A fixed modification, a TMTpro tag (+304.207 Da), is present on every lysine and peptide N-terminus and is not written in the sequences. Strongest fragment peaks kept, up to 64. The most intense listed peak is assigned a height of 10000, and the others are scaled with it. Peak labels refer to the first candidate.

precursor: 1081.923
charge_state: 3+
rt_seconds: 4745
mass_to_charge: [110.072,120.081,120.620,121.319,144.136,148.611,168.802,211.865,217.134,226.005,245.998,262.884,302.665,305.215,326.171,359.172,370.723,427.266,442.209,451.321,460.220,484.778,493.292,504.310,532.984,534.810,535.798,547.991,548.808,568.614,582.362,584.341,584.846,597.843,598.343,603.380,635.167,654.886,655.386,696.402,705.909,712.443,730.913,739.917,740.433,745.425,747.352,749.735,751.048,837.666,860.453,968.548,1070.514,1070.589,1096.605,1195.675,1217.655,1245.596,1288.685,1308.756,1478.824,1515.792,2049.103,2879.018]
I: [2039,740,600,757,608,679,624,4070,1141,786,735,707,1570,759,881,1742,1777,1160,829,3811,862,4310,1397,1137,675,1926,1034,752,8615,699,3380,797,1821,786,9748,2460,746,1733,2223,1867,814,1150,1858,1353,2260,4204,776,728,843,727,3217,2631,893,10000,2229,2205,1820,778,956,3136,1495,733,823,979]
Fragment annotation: y(1) +K (451.321), y(2) +M (582.362), y(3) +Y (745.425), y(4) +D (860.453), y(6) +PL (1070.589), y(6)²⁺ (535.798), y(7) +F (1217.655), y(8) +A (1288.685), b(2) +AQ (504.310), b(3) +V (603.380), b(4) +H (740.433), b(4)²⁺ (370.723), b(5)²⁺ +L (427.266), b(6) +D (968.548), b(6)²⁺ (484.778), b(7) +Q (1096.605), b(7)²⁺ (548.808), b(8) +V (1195.675), b(8)²⁺ (598.343), b(9) +I (1308.756), b(9)²⁺ (654.886), b(10)-H2O²⁺ (696.402), b(11)-H2O (1478.824), b(11)-H2O²⁺ (739.917), a(4) (712.443), int. PLD (326.171), int. PFN (359.172), int. PFNT (460.220), imm(H) (110.072), imm(F) (120.081), cleaved tag (305.215), b(9)²⁺ iso1 (655.386)
Suggested sequence: AQVHLDQVITSPFNTAFPLDYMK (prob. 99%)
Mods: only the fixed ones | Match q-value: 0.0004 | Species: Mus musculus | Observed mass: 3242.747 Da | Order not fixed by the main ion series: A1-Q2, T10-T15, P18-L19

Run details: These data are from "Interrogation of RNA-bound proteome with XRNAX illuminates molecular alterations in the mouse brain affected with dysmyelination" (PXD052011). The sample was sourced from Mus musculus. Conditions of this sample: material: whole brain. Peptides were generated by digestion with trypsin. Note that the data were acquired on Q Exactive HF-X with HCD fragmentation.